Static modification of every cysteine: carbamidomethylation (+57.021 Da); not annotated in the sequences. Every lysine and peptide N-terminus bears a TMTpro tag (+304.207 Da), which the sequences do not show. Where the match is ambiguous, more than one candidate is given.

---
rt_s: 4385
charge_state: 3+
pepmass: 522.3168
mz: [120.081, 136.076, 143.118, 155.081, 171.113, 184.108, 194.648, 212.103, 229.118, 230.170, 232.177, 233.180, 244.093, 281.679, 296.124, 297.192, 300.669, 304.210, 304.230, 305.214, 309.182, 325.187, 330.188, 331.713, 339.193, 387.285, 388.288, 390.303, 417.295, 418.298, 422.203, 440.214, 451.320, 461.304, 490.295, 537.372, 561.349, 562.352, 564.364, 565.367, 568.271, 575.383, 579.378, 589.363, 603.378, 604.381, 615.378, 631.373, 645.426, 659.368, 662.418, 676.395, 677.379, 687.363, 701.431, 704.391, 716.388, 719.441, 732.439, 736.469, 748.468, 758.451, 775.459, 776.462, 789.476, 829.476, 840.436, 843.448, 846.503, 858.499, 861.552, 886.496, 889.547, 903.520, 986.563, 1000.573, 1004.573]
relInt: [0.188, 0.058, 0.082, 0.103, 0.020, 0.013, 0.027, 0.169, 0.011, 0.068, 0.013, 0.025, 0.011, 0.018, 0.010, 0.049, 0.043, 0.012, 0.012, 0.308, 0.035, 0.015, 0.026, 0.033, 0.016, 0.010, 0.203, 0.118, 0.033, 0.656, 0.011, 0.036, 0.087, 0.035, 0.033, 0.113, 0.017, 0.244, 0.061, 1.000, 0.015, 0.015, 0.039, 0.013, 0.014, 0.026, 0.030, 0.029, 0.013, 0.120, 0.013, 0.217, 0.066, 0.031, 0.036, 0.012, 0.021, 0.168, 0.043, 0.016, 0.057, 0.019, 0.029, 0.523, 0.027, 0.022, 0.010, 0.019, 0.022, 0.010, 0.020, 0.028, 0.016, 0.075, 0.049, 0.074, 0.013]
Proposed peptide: LFPGGLD[Dehydrated]QK, good, 90%
Mods: dehydration on D7 | Chemical formula: C61[13C]14H119N13[15N]4O18 | Calculated mass: 1563.9270 Da | Error: +1.0 ppm | Matched intensity: 78% | Bond coverage: 8 of 8 | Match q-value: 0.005 | Measured neutral mass: 1563.929 Da | Order not fixed by the main ion series: none
Labelled peaks: Imm-F 120.08, internal GL-CO 143.12, internal PG 155.08, internal GL 171.11, internal PGG 212.10, y(2)-NH3^2 281.68, intact tag 305.21, internal PGGL 325.19, y(3)-NH3^2 330.19, a(1) 390.30, b(1) 418.30, internal PGGLD[Dehydrated] 422.20, y(1) 451.32, a(2) 537.37, y(2)-NH3 562.35, b(2) 565.37, y(2) 579.38, y(3)-NH3 659.37, b(3) 662.42, y(3) 676.40, b(4)-H2O 701.43, b(4) 719.44, a(5) 748.47, b(5)-H2O 758.45, b(5) 776.46, y(4) 789.48, y(5)-NH3 829.48, y(5) 846.50, a(6) 861.55, y(6)-NH3 886.50, b(6) 889.55, y(6) 903.52, b(7) 986.56, y(7) 1000.57

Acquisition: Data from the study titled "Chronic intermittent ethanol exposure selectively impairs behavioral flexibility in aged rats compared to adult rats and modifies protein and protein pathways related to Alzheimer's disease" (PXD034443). Source species: Rattus norvegicus. The sample: material: hippocampus; time: young adult (8 weeks old at start); tmt mix: ethanol gavage and water gavage rats; fraction: 15. Proteins were proteolysed with trypsin. The spectra were recorded on Q Exactive HF.